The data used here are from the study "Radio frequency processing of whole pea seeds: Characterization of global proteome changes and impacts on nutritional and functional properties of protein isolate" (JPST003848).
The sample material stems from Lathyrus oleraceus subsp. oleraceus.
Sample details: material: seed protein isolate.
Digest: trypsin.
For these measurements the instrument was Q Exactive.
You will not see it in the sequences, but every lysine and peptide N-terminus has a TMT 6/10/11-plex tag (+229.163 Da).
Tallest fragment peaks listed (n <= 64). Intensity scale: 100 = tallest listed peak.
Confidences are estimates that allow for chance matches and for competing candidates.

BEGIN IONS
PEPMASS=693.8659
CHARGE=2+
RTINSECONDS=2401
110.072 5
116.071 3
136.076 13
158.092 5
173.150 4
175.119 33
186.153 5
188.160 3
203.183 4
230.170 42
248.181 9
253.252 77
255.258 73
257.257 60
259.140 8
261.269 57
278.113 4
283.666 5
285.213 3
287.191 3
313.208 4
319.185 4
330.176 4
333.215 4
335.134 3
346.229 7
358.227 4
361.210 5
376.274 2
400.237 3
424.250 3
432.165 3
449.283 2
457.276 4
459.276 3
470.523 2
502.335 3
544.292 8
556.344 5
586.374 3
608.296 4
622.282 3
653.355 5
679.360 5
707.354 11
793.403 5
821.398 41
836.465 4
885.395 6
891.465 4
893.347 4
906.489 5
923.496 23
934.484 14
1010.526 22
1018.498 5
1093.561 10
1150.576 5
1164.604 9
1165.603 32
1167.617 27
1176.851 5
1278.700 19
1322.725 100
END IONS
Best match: M[Oxidation]SSGYNILTR 99%
Modifications: oxidation on M1 | Formula: C56[13C]4H100N15[15N]O19S | Monoisotopic mass: 1385.7176 Da | Backbone bonds with an ion: 6 of 9 | Taxon: Pisum sativum | Neutral mass: 1385.717 Da | Residues whose order the peaks leave open: Y5-N6, I7-T9
Peak identities: imm Y = 136.076; y_1-NH3 = 158.092; y_1 = 175.119; whole tag = 230.170; y_2-NH3 = 259.140; b_2-CH4SO = 400.237; y_4 = 502.335; b_4-CH4SO = 544.292; b_4 = 608.296; b_5-CH4SO = 707.354; b_6-CH4SO = 821.398; y_7 = 836.465; b_6 = 885.395; y_8 = 923.496; b_7-CH4SO = 934.484; y_9 = 1010.526; b_8-H2O = 1093.561